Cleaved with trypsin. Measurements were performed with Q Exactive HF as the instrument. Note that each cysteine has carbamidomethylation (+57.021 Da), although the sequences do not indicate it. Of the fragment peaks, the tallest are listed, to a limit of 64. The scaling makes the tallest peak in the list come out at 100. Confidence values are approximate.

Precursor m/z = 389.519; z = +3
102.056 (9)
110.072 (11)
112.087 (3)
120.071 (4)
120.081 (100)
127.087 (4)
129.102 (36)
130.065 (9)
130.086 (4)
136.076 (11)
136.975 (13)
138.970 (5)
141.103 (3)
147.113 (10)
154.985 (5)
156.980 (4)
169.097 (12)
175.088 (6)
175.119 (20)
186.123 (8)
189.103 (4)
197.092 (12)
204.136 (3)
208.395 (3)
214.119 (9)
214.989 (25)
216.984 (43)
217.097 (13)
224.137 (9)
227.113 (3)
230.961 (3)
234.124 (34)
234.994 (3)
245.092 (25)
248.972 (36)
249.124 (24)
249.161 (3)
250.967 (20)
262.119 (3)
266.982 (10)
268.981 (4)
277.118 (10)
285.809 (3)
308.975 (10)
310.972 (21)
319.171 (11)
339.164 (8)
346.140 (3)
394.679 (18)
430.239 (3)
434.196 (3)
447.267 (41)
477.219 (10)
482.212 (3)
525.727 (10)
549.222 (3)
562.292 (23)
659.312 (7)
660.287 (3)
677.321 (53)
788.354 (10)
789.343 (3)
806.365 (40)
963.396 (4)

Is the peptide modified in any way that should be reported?
Negative.

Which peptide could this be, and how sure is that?
VNFEDDSRGK, 99%

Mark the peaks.
Imm-E	102.056
Imm-R-NH3	112.087
Imm-F	120.081
y1-H2O	129.102
y1-NH3	130.086
y1	147.113
a2	186.123
b2-NH3	197.092
y2	204.136
b2	214.119
y4 2+	224.137
internal NF-CO	234.124
internal FE-CO	249.124
internal NF	262.119
internal FE	277.118
y6 2+	339.164
y7-H2O 2+	394.679
y4-NH3	430.239
y4	447.267
y8 2+	477.219
b8 2+	482.212
y9-NH3 2+	525.727
y5	562.292
y6-H2O	659.312
y6	677.321
y7-H2O	788.354
y7-NH3	789.343
y7	806.365

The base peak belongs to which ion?
Peak m/z 120.081 -> Imm-F: the immonium ion of phenylalanine.

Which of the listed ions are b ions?
b2 and b8.